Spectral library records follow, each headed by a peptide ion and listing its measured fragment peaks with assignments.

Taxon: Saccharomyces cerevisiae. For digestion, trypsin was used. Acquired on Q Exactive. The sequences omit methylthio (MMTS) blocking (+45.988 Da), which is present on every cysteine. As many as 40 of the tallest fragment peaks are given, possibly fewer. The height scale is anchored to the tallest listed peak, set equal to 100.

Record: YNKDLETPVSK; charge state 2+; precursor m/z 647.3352
112.087: 9;
129.102: 100 "y1-H2O";
130.085: 28 "y1-NH3";
136.075: 74 "imm. Y";
147.112: 27 "y1";
175.118: 27;
226.117: 10;
232.140: 28;
233.092: 11;
234.143: 40 "y2";
272.170: 12;
278.112: 15 "b2";
370.686: 11;
430.263: 34 "y4";
521.232: 9 "b4";
531.312: 16 "y5";
587.291: 9;
617.285: 12 "b5-NH3";
643.312: 15;
660.354: 12 "y6";
740.366: 37;
888.455: 46 "y8";
1016.533: 12
Certainty: confident, 99%

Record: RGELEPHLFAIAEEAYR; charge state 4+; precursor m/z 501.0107
155.081: 3;
173.091: 6 "internal-AE-CO";
175.118: 22 "y1";
201.086: 6 "internal-AE";
241.081: 3;
242.135: 8;
297.189: 6;
321.154: 4 "y2-NH3";
325.187: 7;
338.182: 15 "y2";
375.198: 3;
386.212: 6;
396.207: 15;
409.217: 31 "y3";
410.208: 39 "b7^2";
424.253: 3;
466.240: 7;
466.748: 30 "b8^2";
483.265: 100;
483.334: 3;
520.251: 8 "y4-H2O";
521.266: 7;
526.283: 7;
538.255: 34 "y4";
540.281: 32 "b9^2";
562.307: 2;
575.801: 39 "b10^2";
582.338: 3;
585.293: 18 "b5";
594.361: 8;
632.345: 3 "b11^2";
649.291: 11 "y5-H2O";
651.378: 11;
667.299: 24 "y5";
682.351: 8 "b6";
738.338: 15 "y6";
807.472: 12;
809.473: 3;
819.403: 13 "b7";
920.554: 8
Certainty: confident, 99%

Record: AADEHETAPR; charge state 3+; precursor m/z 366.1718
84.045: 11 "imm. E-H2O";
84.081: 33;
110.072: 81 "imm. H";
115.087: 92 "a2";
129.103: 12;
143.082: 26 "b2";
175.119: 30 "y1";
249.098: 15 "internal-EH-H2O";
255.146: 9 "y2-NH3";
267.109: 17 "internal-EH";
272.173: 16 "y2";
343.207: 9 "y3";
355.683: 67 "y6^2";
411.200: 9 "y7-H2O^2";
444.256: 83 "y4";
477.718: 28 "y8^2";
513.230: 14;
555.281: 12;
573.299: 100 "y5";
710.352: 44 "y6"
Certainty: confident, 99%

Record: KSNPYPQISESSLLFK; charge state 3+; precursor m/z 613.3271
129.102: 84 "y1-H2O";
130.065: 24;
136.075: 96 "imm. Y";
147.112: 36 "y1";
157.133: 88;
173.128: 26;
185.128: 41;
187.144: 40;
189.087: 44;
199.180: 35;
201.123: 42;
207.112: 59;
226.118: 71;
235.107: 30;
244.165: 37;
247.106: 27;
254.149: 28;
284.159: 27;
294.180: 43 "y2";
299.137: 57;
300.155: 70;
427.229: 23 "b4";
586.401: 28;
590.291: 100 "b5";
593.259: 26;
664.293: 30;
665.296: 37;
694.414: 50 "y6";
800.534: 36;
811.363: 32;
812.367: 71;
815.403: 91 "b7";
823.453: 40 "y7";
910.485: 97 "y8";
911.423: 84;
1023.571: 36 "y9";
1026.631: 25;
1040.476: 61;
1131.609: 26;
1147.535: 27
Certainty: confident, 99%